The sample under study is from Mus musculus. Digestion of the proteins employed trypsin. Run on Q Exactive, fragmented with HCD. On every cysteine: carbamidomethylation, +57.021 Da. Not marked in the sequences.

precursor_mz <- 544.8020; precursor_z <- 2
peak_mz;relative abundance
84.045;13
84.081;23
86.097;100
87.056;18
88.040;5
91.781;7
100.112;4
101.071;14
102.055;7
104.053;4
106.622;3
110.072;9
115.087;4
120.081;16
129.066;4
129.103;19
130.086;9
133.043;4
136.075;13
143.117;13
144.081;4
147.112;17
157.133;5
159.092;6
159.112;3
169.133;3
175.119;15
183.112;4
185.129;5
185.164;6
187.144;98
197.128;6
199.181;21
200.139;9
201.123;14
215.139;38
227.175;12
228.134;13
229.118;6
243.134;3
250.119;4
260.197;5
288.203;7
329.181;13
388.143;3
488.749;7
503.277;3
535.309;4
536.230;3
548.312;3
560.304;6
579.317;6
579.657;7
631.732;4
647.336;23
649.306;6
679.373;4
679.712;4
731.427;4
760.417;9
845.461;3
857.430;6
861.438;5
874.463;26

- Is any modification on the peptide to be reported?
  No reportable modification.

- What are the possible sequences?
  TLNLSGNELK [0.99]

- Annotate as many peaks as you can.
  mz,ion
86.097,immonium L/I
187.144,a2
215.139,b2
874.463,y8
84.081,immonium K-NH3
647.336,y6
129.103,y1-H2O
87.056,immonium N
147.112,y1
201.123,LS internal
228.134,LN internal
329.181,b3
84.045,immonium E-H2O
760.417,y7
130.086,y1-NH3
200.139,LN-CO internal
102.055,immonium E
197.128,b2-H2O
857.430,y8-NH3
560.304,y5
260.197,y2
183.112,LS-H2O internal
243.134,EL internal
388.143,SGNE internal
503.277,y4

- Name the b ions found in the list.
  b2 and b3.

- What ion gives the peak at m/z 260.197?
  The ion at m/z 260.197 is y2, corresponding to the last 2 residues (LK), charge 1+.

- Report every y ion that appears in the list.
  y1, y2, y4, y5, y6, y7 and y8.

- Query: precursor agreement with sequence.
  The error is +1.9 ppm relative to the theoretical m/z of 544.8009.